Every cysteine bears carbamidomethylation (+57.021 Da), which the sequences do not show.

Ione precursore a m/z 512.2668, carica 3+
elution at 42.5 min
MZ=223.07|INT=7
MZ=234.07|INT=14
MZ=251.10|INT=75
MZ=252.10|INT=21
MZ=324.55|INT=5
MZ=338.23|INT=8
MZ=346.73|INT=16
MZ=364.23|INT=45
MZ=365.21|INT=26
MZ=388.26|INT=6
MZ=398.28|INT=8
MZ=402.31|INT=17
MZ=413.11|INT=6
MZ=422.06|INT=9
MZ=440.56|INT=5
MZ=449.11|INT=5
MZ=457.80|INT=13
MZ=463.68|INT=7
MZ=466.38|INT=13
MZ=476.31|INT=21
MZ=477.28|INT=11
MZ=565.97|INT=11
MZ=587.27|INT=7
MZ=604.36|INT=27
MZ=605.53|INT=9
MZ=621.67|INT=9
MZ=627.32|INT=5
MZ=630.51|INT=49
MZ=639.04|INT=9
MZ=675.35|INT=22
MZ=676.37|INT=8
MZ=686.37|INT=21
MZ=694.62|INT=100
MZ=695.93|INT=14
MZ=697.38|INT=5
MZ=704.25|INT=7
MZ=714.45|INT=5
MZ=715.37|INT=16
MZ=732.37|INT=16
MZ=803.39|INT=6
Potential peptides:
1. AGYKLAAQQKAEQE (0.99)
Mods: none; Monoisotopic mass: 1533.7787 Da; Explained intensity: 47%; Backbone bonds with an ion: 6 of 13; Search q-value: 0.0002; Precursor neutral mass: 1533.779 Da
Annotation:
338.23	b7^2
402.31	b8^2 or b4-18
466.38	y8^2 or b9^2
476.31	y4
565.97	b11^2
604.36	b6 or y5
630.51	b12^2
675.35	b7
676.37	b7 isotope
694.62	b13^2
714.45	y6-18
715.37	y6-17
732.37	y6
803.39	b8

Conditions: The sample is from Schizosaccharomyces pombe OY26. Conditions of this sample: strain: oy26; material: whole cell lysate; extract: in-gel digest with GluC. Enzymatic digestion was performed using Glu-C. Mass spectrometer: LTQ Orbitrap Elite. Fragmentation method: CID. Fragment tolerance: 0.5 m/z.